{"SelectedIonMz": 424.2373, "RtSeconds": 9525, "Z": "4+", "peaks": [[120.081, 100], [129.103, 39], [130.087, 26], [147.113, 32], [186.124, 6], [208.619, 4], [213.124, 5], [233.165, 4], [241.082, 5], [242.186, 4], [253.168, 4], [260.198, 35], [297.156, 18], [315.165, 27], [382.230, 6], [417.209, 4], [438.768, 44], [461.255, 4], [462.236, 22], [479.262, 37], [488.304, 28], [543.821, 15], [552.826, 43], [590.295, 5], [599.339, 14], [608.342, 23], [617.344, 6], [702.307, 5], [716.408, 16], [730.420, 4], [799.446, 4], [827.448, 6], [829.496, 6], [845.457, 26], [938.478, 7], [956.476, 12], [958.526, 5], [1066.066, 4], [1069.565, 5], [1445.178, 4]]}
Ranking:
1. KGEFQEVLRAFELK 0.99
Formula: C78H124N20O22
Calculated mass: 1692.9199 Da
Precursor mass error: +0.1 ppm
Matched intensity: 72%
Bonds covered: 9 of 13
Species: Mus musculus
Precursor neutral mass: 1692.920 Da
Order taken from the database: K1-G2, R9-E12
Peak identities: 147.113 is y1, 260.198 is y2, 382.230 is y6(2+), 438.768 is y7(2+), 488.304 is y8(2+), 552.826 is y9(2+), 186.124 is b2, 315.165 is b3, 462.236 is b4, 590.295 is b5, 129.103 is y1-H2O, 130.087 is y1-NH3, 242.186 is y2-H2O, 543.821 is y9-H2O(2+), 608.342 is y10-NH3(2+), 297.156 is b3-H2O, 702.307 is b6-NH3, 120.081 is immonium F

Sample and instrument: Sample species: Mus musculus. Experimental condition: material: primary hepatocytes; genotype: liver-specific Cluh knockout. Digest: trypsin. Spectra were acquired by HCD fragmentation; the instrument was Q Exactive.